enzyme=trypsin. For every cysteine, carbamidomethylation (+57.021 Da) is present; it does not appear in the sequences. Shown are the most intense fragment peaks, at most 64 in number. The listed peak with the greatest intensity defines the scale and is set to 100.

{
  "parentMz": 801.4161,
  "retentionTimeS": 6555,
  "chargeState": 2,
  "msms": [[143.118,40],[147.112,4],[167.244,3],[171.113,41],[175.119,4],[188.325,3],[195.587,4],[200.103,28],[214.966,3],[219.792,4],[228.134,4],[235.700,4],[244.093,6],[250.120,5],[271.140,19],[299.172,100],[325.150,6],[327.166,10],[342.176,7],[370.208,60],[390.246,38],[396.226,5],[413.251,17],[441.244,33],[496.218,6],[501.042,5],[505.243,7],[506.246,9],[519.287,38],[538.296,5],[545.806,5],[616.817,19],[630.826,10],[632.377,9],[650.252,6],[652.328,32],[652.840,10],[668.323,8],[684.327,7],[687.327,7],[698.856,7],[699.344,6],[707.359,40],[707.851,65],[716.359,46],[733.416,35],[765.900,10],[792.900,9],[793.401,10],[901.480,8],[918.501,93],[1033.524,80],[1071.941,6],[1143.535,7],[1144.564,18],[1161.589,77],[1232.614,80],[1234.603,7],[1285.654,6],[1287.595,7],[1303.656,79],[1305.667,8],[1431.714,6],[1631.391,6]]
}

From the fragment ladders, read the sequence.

Since the precursor at m/z 801.4161 has charge 2+, its neutral mass is 1600.818 Da.

With water plus a proton (19.018) as the starting point, the y ladder from the C-terminus reads:
y1 147.112: +128.094 = K
y3 390.246: +243.134 = a gap consistent with D + K, or R + S
y4 519.287: +129.041 = E
y5 632.377: +113.090 = L/I
y6 733.416: +101.039 = T
y8 918.501: +185.085 = a gap consistent with A + N, or G + Q
y9 1033.524: +115.023 = D
y10 1161.589: +128.065 = Q
y11 1232.614: +71.025 = A
y12 1303.656: +71.042 = A
y13 1431.714: +128.058 = Q
Subtracting the last y ion from MH+: 170.11 = a gap consistent with A + V, or G + L/I

b series | from N-terminus | start H+ (1.007):
b2 171.113: +170.106 = a gap consistent with A + V, or G + L/I
b3 299.172: +128.059 = Q
b4 370.208: +71.036 = A
b5 441.244: +71.036 = A
b7 684.327: +243.083 = a gap consistent with D + Q, or E + N, or G + W

What the steps support is (170.106 Da)QAAQD(185.085 Da)TLE(243.134 Da)K; they leave the rest open. L stands for leucine or isoleucine, which have the same mass.

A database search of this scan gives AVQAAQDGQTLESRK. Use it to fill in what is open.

- AV: calculated 170.106, observed 170.106
- GQ: calculated 185.080, observed 185.085
- SR: calculated 243.133, observed 243.134
Whole peptide: calculated 1600.817 Da, measured 1600.818.

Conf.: secure, 99%
Assigned peaks:
b_3 299.172
y_8 918.501
y_9 1033.524
y_11 1232.614
y_12 1303.656
y_10 1161.589
y_13-NH3 2+ 707.851
b_4 370.208
y_13 2+ 716.359
b_2 171.113
a_2 143.118
y_13-H2O 2+ 707.359
y_4 519.287
y_3 390.246
y_6 733.416
b_5 441.244
y_12 2+ 652.328
internal-QA 200.103
y_11 2+ 616.817
internal-QAA 271.140
y_10-NH3 1144.564
a_5 413.251
precursor-NH3 2+ iso1 793.401
y_14 2+ 765.900
precursor-NH3 2+ 792.900
y_5 632.377
y_8-NH3 901.480
b_7 684.327
y_13 1431.714
y_12-H2O 1285.654
internal-QD 244.093
internal-VQ 228.134
y_1 147.112